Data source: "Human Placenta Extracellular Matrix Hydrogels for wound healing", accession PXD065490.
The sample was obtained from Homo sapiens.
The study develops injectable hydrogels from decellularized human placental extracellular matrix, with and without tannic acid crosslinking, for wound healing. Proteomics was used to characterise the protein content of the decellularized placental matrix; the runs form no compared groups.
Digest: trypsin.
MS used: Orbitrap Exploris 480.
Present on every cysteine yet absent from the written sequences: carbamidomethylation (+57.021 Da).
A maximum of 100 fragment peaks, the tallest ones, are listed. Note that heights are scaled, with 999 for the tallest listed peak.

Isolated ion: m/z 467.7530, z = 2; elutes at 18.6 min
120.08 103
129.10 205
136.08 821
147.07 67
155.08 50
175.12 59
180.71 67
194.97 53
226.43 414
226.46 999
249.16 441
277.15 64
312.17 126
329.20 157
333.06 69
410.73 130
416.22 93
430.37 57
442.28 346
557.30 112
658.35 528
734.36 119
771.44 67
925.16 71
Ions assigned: {"Y immonium": 136.08, "y6": 658.35, "a2": 249.16, "y4": 442.28, "y3": 329.20, "y3-NH3": 312.17, "y5": 557.30, "y7": 771.44, "b2": 277.15, "y1": 175.12, "internal PG": 155.08}
Matches:
- YLTDLPGR (prob. 0.99)
Modifications: none
Calculated mass: 933.4920 Da
Intensity explained: 53%
Backbone bonds with an ion: 6 of 7
Species: Homo sapiens
Neutral mass: 933.491 Da
Cleavage: one end was not made by the enzyme